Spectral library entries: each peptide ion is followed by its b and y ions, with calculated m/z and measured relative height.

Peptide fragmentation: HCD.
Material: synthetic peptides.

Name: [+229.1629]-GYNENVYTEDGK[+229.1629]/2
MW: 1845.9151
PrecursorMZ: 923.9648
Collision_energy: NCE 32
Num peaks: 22
287.192 100 b1
376.276 100 y1
433.297 999 y2
450.255 120 b2
548.324 140 y3
564.298 110 b3
677.367 90 y4
693.341 170 b4
778.414 180 y5
807.383 320 b5
906.452 310 b6
941.478 300 y6
1040.546 90 y7
1069.515 170 b7
1154.589 90 y8
1170.563 50 b8
1283.632 40 y9
1299.605 60 b9
1397.675 80 y10
1414.632 360 b10
1471.654 30 b11
1560.738 20 y11

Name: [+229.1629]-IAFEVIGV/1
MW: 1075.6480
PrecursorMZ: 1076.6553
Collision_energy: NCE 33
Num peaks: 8
288.192 10 y3
343.254 290 b1
414.291 340 b2
561.360 240 b3
690.402 999 b4
789.471 749 b5
902.555 300 b6
959.576 90 b7

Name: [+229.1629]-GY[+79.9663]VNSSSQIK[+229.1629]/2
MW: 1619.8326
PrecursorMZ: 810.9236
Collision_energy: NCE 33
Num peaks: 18
287.192 140 b1
376.276 999 y1
489.360 330 y2
530.221 210 b2
617.418 150 y3
629.290 160 b3
704.450 200 y4
743.333 230 b4
791.482 180 y5
830.365 80 b5
878.514 170 y6
917.397 50 b6
992.557 180 y7
1004.429 50 b7
1091.626 120 y8
1132.487 170 b8
1245.571 270 b9
1334.656 40 y9

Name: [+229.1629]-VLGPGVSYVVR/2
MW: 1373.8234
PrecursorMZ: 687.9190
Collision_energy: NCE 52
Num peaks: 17
175.119 959 y1
274.187 140 y2
312.179 10 y5++
329.239 999 b1
373.256 60 y3
442.323 350 b2
499.344 470 b3
536.319 30 y4
596.397 20 b4
623.351 20 y5
653.418 330 b5
752.487 70 b6
779.441 10 y7
839.519 50 b7
876.494 10 y8
933.515 10 y9
1046.599 10 y10

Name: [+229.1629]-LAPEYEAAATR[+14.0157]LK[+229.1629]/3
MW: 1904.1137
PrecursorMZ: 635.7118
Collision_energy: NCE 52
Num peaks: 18
343.254 999 b1
376.276 549 y1
414.291 889 b2
416.284 20 y5++
487.321 60 y7++
489.360 420 y2
511.344 60 b3
640.387 709 b4
746.422 30 y11++
803.450 150 b5
902.598 40 y6
932.493 90 b6
973.636 50 y7
1003.530 30 b7
1102.678 30 y8
1265.741 20 y9
1394.784 30 y10
1491.837 10 y11